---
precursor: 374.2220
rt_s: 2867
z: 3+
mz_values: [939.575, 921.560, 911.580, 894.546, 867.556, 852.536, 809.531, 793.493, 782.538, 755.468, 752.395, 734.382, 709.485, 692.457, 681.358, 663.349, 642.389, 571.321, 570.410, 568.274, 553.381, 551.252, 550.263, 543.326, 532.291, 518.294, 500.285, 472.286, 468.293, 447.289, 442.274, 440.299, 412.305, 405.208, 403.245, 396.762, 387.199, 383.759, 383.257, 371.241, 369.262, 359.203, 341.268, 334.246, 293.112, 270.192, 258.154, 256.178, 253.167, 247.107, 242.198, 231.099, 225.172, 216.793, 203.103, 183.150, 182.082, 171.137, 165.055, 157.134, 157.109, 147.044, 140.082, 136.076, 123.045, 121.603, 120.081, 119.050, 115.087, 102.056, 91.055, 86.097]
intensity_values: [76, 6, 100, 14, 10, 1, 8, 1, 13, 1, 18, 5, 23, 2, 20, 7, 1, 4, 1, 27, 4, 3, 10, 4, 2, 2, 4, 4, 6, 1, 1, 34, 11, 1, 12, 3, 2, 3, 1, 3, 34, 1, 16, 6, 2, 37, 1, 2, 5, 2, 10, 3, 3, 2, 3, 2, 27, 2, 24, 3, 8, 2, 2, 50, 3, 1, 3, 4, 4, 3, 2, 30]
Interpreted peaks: {"182.082": "y_1 +Y", "568.274": "y_4 +RTE", "681.358": "y_5 +I", "752.395": "y_6 +A", "270.192": "b_2 +RL", "369.262": "b_3 +V", "440.299": "b_4 +A", "553.381": "b_5 +I", "709.485": "b_6 +R", "939.575": "b_8 +TE", "293.112": "y_2-H2O", "550.263": "y_4-H2O", "551.252": "y_4-NH3", "663.349": "y_5-H2O", "734.382": "y_6-H2O", "253.167": "b_2-NH3", "692.457": "b_6-NH3", "396.762": "b_7-H2O²⁺", "921.560": "b_8-H2O", "242.198": "a_2", "341.268": "a_3", "412.305": "a_4", "911.580": "a_8", "203.103": "int. TE-CO", "231.099": "int. TE", "258.154": "int. RT", "371.241": "int. IRT", "387.199": "int. RTE", "500.285": "int. IRTE", "86.097": "L/I immonium", "102.056": "E immonium", "136.076": "Y immonium"}
Proposed peptide: RLVAIRTEY - very high, 99%
Modifications: none | Calculated mass: 1119.6400 Da | Precursor error: +3.7 ppm | Share of listed intensity explained: 78% | Bonds covered: 6 of 8 | From protein: Plectin (PLEC, Q15149) | Organism: Homo sapiens | Precursor neutral mass: 1119.644 Da

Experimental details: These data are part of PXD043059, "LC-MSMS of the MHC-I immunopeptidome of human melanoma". Sample source (organism): Homo sapiens. Proteolytic digestion was not part of the sample preparation. Instrument for these spectra: orbitrap.